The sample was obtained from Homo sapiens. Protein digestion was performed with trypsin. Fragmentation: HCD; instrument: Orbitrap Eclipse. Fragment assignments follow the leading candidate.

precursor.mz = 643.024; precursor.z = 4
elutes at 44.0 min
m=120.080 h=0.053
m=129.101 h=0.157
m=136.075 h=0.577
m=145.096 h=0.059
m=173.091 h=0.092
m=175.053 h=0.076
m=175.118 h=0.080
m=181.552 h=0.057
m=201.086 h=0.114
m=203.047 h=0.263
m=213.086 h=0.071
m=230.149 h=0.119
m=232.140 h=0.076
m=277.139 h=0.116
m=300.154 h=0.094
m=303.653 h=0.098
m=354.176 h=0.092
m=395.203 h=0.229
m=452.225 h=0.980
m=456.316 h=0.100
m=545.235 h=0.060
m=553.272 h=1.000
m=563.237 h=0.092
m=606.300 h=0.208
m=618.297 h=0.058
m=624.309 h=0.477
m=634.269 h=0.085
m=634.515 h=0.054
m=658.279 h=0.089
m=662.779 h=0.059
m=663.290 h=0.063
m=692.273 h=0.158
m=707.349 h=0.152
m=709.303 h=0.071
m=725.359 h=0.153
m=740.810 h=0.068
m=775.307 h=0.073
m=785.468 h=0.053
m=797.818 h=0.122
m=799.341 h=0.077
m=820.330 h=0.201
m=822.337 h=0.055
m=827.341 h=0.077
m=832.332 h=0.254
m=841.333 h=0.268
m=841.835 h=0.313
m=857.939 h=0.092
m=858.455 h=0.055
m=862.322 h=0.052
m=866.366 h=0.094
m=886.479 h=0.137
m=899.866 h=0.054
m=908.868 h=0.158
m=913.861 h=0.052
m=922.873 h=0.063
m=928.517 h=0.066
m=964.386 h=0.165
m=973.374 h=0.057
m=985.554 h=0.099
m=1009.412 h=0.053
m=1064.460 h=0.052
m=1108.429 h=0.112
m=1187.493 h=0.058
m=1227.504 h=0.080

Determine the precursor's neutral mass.
A neutral mass of 2568.067 Da follows from (m/z − 1.00728) × 4.

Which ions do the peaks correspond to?
imm(F) at 120.080, imm(Y) at 136.075, int TA-CO at 145.096, int TA at 173.091, a1 at 175.053, y1 at 175.118, b1 at 203.047, int TK at 230.149, y2 at 232.140, y5++ at 277.139, y6-H2O++ at 303.653, y7-H2O++ at 354.176, y3 at 395.203, y4 at 452.225, y5 at 553.272, b4 at 563.237, y6-H2O at 606.300, y6 at 624.309, y12-H2O++ at 662.779, b5 at 692.273, y7-H2O at 707.349, y7 at 725.359, int PFYHDD at 775.307, b12++ at 797.818, b6 at 820.330, b13-H2O++ at 832.332, b13++ at 841.333, b13++ isotope at 841.835, y15-H2O++ at 866.366, b14-H2O++ at 913.861, b14++ at 922.873, b15-H2O++ at 964.386, b8 at 1064.460, y11-H2O at 1187.493, b9 at 1227.504

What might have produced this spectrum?
(ac)-C(cam)TKMEQPFYHDDSYTATGYGR
Assignment confidence: confident
Lower-ranked matches: n/a

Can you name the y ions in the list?
y1, y2, y3, y4, y5, y6 and y7.

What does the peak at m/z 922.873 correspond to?
The peak at m/z 922.873 belongs to b14++, i.e. the first 14 residues (CTKMEQPFYHDDSY), charge 2+.

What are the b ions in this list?
b1, b4, b5, b6, b8, b9, b12, b13 and b14.

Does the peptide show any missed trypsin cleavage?
The number of missed sites is 1: after K3.